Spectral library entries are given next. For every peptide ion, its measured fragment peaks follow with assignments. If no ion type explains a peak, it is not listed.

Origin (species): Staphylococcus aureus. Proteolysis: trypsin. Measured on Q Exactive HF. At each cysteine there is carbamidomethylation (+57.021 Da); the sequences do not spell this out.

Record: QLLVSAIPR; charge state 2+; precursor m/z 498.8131
70.066=3 "imm(P)"
72.081=6 "imm(V)"
84.045=3 "imm(Q-NH3)"
86.097=100 "imm(L/I)"
101.071=1 "a1"
175.119=3 "y1"
185.165=2 "internal-LV-CO"
213.160=1 "internal-LV"
214.155=5 "a2"
224.140=5 "b2-H2O"
240.135=1 "internal-VSA-H2O"
242.150=2 "b2"
255.146=6 "y2-NH3"
258.145=2 "internal-VSA"
272.173=3 "y2"
337.223=1 "b3-H2O"
338.207=1 "b3-NH3"
355.234=1 "b3"
456.292=2 "y4"
543.325=9 "y5"
642.393=5 "y6"
755.478=5 "y7"
Probability: 0.99

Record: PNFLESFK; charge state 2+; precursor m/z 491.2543
70.066=100 "imm(P)"
84.045=1 "imm(E-H2O)"
84.081=14 "imm(K-NH3)"
86.097=22 "imm(L/I)"
87.056=4 "imm(N)"
102.055=1 "imm(E)"
120.081=31 "imm(F)"
129.103=17 "y1-H2O"
130.087=14 "y1-NH3"
147.113=21 "y1"
184.108=9 "a2"
195.076=2 "b2-NH3"
199.072=2 "internal-ES-H2O"
207.113=4 "internal-SF-CO"
212.103=22 "b2"
215.139=1 "internal-LE-CO"
217.082=2 "internal-ES"
233.165=6 "internal-FL-CO"
234.124=8 "internal-NF-CO"
235.107=1 "internal-SF"
243.134=5 "internal-LE"
261.160=6 "internal-FL"
262.119=10 "internal-NF"
276.171=2 "y2-H2O"
294.182=9 "y2"
312.155=2 "internal-LES-H2O"
330.165=2 "internal-LES"
331.175=1 "a3"
342.146=2 "b3-NH3"
359.172=7 "b3"
363.204=2 "y3-H2O"
375.204=7 "internal-NFL"
381.213=14 "y3"
433.724=1 "y7-H2O^2"
504.246=1 "internal-NFLE"
510.257=9 "y4"
623.341=6 "y5"
770.410=5 "y6"
867.421=2 "y7-NH3"
884.451=4 "y7"
Probability: 0.99